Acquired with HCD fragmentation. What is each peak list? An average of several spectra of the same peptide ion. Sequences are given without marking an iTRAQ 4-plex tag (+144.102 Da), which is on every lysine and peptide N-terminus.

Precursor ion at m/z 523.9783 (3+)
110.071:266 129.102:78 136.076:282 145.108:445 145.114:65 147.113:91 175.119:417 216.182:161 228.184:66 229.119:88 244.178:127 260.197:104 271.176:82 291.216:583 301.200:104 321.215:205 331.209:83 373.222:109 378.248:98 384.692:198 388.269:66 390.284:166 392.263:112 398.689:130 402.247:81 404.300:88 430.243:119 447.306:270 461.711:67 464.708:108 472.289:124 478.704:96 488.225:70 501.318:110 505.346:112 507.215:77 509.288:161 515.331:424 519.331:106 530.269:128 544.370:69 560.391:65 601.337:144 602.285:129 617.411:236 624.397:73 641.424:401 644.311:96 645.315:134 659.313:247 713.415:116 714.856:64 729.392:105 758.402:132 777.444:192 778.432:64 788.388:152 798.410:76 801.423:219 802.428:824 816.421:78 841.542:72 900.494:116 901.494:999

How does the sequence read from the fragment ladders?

Precursor (3+) at m/z 523.9783: neutral mass 1568.913 Da.

The y-ion series, read from the C-terminus, with a start of 19.018 (water plus a proton):
y1 175.119: +156.101 = R
y3 544.370: +369.251 = a gap that fits K(+144.10) + P (order open)
y4 641.424: +97.054 = P
y6 841.542: +200.118 = a gap that fits L/I + S, or T + V (order open)
Mass difference, last y ion to MH+: 728.38 = a gap (residues unknown)

b ions, from the N-terminus, starting at a proton (1.007):
b1 244.178: +243.171 = V with the terminal +144.10
b2 373.222: +129.044 = E
b3 472.289: +99.067 = V
b4 601.337: +129.048 = E
b5 729.392: +128.055 = Q
b6 816.421: +87.029 = S

From b 816.421, y 641.424 and the neutral mass: 113.08 = L/I

Result: VEVEQSLP[gap 369.251]R, incomplete where a mass is shown. L = Leu or Ile.

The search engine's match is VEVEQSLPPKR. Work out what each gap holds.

The gap of 369.251 is PK[+144.1021], calculated 369.250.
Whole peptide: calculated 1568.913 Da, measured 1568.913.

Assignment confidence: very high, 99%
Peak annotations: intact tag = 145.11; y1 = 175.12; a1 = 216.18; b1 = 244.18; y4^2 = 321.22; b2 = 373.22; b3 = 472.29; y3 = 544.37; b4 = 601.34; y4-NH3 = 624.40; y4 = 641.42; b5 = 729.39; b6-H2O = 798.41; b6 = 816.42; y6 = 841.54